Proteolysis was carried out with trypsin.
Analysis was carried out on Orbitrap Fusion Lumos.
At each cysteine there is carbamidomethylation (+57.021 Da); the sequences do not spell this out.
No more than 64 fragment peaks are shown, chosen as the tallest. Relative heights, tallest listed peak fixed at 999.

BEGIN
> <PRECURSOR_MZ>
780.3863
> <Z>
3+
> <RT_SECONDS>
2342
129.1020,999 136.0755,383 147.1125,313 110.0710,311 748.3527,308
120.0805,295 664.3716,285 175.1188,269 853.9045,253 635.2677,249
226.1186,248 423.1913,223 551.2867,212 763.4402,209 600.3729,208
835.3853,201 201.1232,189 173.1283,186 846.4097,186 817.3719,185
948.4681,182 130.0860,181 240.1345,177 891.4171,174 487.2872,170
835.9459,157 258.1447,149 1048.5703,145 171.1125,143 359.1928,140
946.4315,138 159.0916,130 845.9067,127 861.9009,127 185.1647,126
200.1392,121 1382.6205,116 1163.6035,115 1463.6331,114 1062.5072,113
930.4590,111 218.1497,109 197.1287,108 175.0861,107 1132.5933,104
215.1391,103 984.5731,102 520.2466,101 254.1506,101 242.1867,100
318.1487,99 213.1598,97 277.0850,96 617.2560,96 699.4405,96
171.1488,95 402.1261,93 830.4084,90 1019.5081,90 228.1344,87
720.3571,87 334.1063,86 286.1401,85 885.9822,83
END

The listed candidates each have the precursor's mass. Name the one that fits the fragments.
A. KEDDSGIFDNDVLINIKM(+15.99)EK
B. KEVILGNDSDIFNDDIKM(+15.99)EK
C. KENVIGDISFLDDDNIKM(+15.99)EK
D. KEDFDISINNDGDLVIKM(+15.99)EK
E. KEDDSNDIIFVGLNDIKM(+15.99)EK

D = KEDFDISINNDGDLVIKM(+15.99)EK.

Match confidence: 0.99
Marked peaks: 120.08 [F immonium] | 129.10 [y1-H2O] | 130.09 [y1-NH3] | 147.11 [y1] | 240.13 [b2-H2O] | 258.14 [b2] | 286.14 [int(GDL)] | 359.19 [y3-CH4SO] | 402.13 [int(NDGD)] | 423.19 [y3] | 487.29 [y4-CH4SO] | 520.25 [b4] | 551.29 [y4] | 600.37 [y5-CH4SO] | 617.26 [b5-H2O] | 635.27 [b5] | 664.37 [y5] | 699.44 [y6-CH4SO] | 720.36 [a6] | 748.35 [b6] | 763.44 [y6] | 817.37 [b7-H2O] | 835.39 [b7] | 930.46 [b8-H2O] | 948.47 [b8] | 984.57 [y9-CH4SO] | 1048.57 [y9] | 1062.51 [b9] | 1163.60 [y10] | 1463.63 [b13]
Likely interfering peptide: LGM(+15.99)EWPQM(+15.99)SDLKGWQCAAAK (3+), giving 171.11 [b2] | 218.15 [y2] | 318.15 [b3] | 891.42 [y8] | 1019.51 [y9] | 1132.59 [y10]